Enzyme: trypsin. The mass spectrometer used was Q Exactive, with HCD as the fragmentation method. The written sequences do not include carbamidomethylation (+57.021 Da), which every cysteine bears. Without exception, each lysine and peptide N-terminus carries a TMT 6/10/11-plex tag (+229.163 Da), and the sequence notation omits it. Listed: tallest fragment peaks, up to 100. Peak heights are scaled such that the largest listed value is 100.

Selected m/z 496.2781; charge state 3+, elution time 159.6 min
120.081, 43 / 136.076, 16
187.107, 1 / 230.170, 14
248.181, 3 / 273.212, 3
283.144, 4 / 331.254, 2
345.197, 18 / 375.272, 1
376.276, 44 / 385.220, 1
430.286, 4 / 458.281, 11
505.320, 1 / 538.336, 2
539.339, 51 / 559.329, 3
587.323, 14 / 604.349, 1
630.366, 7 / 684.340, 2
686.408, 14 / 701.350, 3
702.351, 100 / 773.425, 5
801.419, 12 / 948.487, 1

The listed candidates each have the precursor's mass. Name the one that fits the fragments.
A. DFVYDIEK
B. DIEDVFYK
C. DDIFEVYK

Select B (DIEDVFYK). Counting the matched b and y ions gives 3 for A, 9 for B and 4 for C.

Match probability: 0.99
Fragment assignments:
m/z 120.08: F immonium
m/z 136.08: Y immonium
m/z 230.17: tag ion
m/z 345.20: b1
m/z 376.28: y1
m/z 430.29: a2
m/z 458.28: b2
m/z 539.34: y2
m/z 559.33: a3
m/z 587.32: b3
m/z 684.34: b4-H2O
m/z 686.41: y3
m/z 702.35: b4
m/z 773.43: a5
m/z 801.42: b5
m/z 948.49: b6